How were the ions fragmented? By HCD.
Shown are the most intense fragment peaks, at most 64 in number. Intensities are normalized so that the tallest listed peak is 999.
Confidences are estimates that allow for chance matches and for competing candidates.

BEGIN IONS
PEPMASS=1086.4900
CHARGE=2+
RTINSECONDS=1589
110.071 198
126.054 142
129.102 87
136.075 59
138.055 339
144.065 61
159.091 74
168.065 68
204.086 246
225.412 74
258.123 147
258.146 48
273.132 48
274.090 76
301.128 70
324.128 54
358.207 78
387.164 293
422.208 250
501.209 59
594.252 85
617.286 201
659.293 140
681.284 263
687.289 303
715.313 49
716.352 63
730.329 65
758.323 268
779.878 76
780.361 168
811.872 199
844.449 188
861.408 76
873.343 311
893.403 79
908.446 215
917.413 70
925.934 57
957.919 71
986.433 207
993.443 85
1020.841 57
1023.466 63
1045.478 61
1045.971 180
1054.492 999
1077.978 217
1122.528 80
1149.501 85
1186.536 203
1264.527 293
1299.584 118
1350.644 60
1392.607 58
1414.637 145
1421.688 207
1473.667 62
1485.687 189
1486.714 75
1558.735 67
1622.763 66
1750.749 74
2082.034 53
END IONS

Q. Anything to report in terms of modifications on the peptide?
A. Yes, it is modified: oxidation on M16.

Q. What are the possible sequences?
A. WAEYHADIYDKVSGDM[Oxidation]QK (very strong, 99%)

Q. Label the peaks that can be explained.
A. 110.071 [immonium H]; 129.102 [y1-H2O]; 136.075 [immonium Y]; 159.091 [immonium W]; 258.123 [b2]; 258.146 [y2-NH3]; 273.132 [YH-CO internal]; 301.128 [YH internal]; 324.128 [HAD internal]; 358.207 [y3-CH4SO]; 387.164 [b3]; 422.208 [y3]; 501.209 [AEYH internal]; 594.252 [y5]; 617.286 [y6-CH4SO]; 659.293 [a5]; 681.284 [y6]; 687.289 [b5]; 716.352 [y7-CH4SO]; 730.329 [a6]; 758.323 [b6]; 779.878 [y14-CH4SO++]; 780.361 [y7]; 811.872 [y14++]; 844.449 [y8-CH4SO]; 861.408 [y15-CH4SO++]; 873.343 [b7]; 893.403 [y15++]; 908.446 [y8]; 957.919 [y16++]; 986.433 [b8]; 993.443 [y17++]; 1023.466 [y9]; 1077.978 [precursor-NH3++]; 1149.501 [b9]; 1186.536 [y10]; 1264.527 [b10]; 1350.644 [y12-CH4SO]; 1392.607 [b11]; 1414.637 [y12]; 1421.688 [y13-CH4SO]; 1473.667 [b12-H2O]; 1485.687 [y13]; 1558.735 [y14-CH4SO]; 1622.763 [y14]; 1750.749 [b15]

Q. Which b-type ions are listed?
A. b2, b3, b5, b6, b7, b8, b9, b10, b11 and b15.